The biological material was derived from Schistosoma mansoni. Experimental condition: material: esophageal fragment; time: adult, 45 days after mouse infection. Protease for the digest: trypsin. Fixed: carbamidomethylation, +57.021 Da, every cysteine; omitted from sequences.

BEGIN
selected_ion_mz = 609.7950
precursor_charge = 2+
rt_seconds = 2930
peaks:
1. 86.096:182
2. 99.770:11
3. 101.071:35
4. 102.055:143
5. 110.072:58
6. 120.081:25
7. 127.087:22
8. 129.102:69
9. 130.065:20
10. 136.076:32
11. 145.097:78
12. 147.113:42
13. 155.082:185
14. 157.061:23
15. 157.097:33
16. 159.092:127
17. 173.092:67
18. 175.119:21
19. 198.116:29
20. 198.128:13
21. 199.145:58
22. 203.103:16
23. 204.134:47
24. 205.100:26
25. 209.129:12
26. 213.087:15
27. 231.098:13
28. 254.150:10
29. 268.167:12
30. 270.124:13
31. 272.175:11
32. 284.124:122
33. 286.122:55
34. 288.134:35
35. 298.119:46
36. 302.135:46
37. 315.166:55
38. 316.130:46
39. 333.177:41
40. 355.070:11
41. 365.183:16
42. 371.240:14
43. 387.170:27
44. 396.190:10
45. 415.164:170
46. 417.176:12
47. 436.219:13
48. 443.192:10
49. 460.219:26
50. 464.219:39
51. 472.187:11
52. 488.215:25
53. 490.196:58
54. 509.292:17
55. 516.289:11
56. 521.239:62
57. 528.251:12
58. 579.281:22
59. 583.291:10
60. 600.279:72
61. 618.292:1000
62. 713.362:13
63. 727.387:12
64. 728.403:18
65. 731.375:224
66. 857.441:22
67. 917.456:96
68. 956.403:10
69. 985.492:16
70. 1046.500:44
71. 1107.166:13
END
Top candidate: ATEWLPGMEGK
Reliability: very high
Error: +0.3 ppm | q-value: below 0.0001 | Neutral mass: 1217.575 Da | Order taken from the database: A1-T2
Labelled peaks:
86.096,immonium L/I
102.055,immonium E
129.102,y(1)-H2O+
145.097,a(2)+
147.113,y(1)+
155.082,b(2)-H2O+
159.092,immonium W
173.092,b(2)+
203.103,int TE-CO
204.134,y(2)+
213.087,int TE-H2O
231.098,int TE
268.167,int LPG
284.124,b(3)-H2O+
286.122,int PGM
288.134,int EW-CO
298.119,int EW-H2O
302.135,b(3)+
315.166,y(3)-H2O+
316.130,int EW
333.177,y(3)+
415.164,int PGME
417.176,int TEW
460.219,a(4)+
464.219,y(4)+
472.187,int PGMEG
488.215,b(4)+
521.239,y(5)+
583.291,b(5)-H2O+
600.279,y(6)-H2O+
618.292,y(6)+
713.362,y(7)-H2O+
731.375,y(7)+
917.456,y(8)+
1046.500,y(9)+